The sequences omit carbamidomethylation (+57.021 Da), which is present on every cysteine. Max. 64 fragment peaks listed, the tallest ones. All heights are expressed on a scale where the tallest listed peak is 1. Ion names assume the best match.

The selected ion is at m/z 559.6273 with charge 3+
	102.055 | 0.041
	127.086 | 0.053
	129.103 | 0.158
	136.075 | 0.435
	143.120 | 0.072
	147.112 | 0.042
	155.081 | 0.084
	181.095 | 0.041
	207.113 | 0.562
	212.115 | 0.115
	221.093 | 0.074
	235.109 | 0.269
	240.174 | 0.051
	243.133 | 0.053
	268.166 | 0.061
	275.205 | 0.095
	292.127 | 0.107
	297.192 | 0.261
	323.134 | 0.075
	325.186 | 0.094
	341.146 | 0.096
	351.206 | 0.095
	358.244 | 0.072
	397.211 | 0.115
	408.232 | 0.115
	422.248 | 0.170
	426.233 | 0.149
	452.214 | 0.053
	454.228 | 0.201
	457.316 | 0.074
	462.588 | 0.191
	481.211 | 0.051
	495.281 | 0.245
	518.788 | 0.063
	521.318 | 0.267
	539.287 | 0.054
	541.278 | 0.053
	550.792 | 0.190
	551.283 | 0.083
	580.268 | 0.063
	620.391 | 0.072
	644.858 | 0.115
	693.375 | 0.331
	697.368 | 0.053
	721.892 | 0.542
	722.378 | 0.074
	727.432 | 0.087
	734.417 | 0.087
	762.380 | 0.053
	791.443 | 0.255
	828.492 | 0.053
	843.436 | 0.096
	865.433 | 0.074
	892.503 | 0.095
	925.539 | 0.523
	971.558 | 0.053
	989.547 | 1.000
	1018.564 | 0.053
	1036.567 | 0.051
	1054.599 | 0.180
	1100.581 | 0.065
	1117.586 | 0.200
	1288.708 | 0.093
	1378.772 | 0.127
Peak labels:
102.06 → imm E
127.09 → int. GP-28
129.10 → y1-18
136.08 → imm Y
147.11 → y1
155.08 → int. GP
207.11 → a2
221.09 → int. YG
235.11 → b2
243.13 → int. IE
268.17 → int. PGI
275.21 → y2
292.13 → b3
397.21 → int. PGIE
422.25 → y3
457.32 → y4-64
462.59 → y13^3
495.28 → y9^2
521.32 → y4
541.28 → b6-18
550.79 → y10-18^2
551.28 → y10-17^2
620.39 → y5
644.86 → y12^2
693.38 → y13^2
721.89 → y14^2
734.42 → y6
791.44 → y7
892.50 → y8
971.56 → y9-18
989.55 → y9
1054.60 → y10-64
1100.58 → y10-18
1288.71 → y12
1378.77 → y14-64
Plausible peptides:
1. AYGPGIEPTGNVVM(ox)KK: 99%
Modified residues: oxidation on M14
Theoretical neutral mass: 1675.8603 Da
Precursor mass error: -0.2 ppm
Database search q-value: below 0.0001

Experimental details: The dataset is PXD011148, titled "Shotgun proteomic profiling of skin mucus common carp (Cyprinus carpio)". Taxonomy: Cyprinus carpio. Peptides were generated by digestion with trypsin. Instrument used: TripleTOF 5600.